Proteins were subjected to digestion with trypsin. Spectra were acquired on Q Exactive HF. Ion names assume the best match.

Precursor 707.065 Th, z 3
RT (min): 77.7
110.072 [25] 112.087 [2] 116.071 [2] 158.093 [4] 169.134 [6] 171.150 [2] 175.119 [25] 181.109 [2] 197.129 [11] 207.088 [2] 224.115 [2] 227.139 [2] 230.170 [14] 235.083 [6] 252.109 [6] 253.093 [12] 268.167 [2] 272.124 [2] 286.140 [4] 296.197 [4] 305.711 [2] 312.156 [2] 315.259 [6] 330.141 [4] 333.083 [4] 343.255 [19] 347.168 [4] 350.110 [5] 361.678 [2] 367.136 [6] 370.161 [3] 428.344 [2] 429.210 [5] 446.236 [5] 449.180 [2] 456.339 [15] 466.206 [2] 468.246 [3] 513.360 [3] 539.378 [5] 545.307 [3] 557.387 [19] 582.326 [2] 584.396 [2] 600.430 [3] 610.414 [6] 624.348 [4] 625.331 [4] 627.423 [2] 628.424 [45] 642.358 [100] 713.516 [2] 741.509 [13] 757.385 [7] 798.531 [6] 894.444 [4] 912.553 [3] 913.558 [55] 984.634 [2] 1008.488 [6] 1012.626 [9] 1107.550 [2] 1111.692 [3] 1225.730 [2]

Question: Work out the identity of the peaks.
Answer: y1 175.12, y3 347.17, y4 446.24, y5 545.31, y6 642.36, y7 757.39, y8 894.44, y9 1008.49, y10 1107.55, b1 343.26, b2 456.34, b3 557.39, b4 628.42, b5 741.51, b6 798.53, b7 913.56, b8 1012.63, b9 1111.69, b10 1225.73, y1-17 158.09, y3-17 330.14, y4-17 429.21, y6-18 624.35, y6-17 625.33, b3-18 539.38, b4-18 610.41, a1 315.26, a2 428.34, a4 600.43, a5 713.52, a8 984.63, internal PV-28 169.13, internal PV 197.13, internal NH-28 224.12, internal NH 252.11, internal HD 253.09, internal GDV 272.12, internal IGD 286.14, internal PVV 296.20, internal DPV 312.16, internal NHD 367.14, internal VNHD 466.21, internal PVVGD 468.25, immonium H 110.07, immonium R-17 112.09, whole tag 230.17

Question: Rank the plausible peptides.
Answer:
#1 (+229.16)-LITAIGDVVNHDPVVGDR (confidence 99%)

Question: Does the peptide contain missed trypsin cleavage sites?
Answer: Missed cleavages: none.

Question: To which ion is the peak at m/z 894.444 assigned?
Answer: You are looking at y8 at m/z 894.444, which corresponds to the last 8 residues (HDPVVGDR), charge 1+.

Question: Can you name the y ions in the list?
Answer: y1, y3, y4, y5, y6, y7, y8, y9 and y10.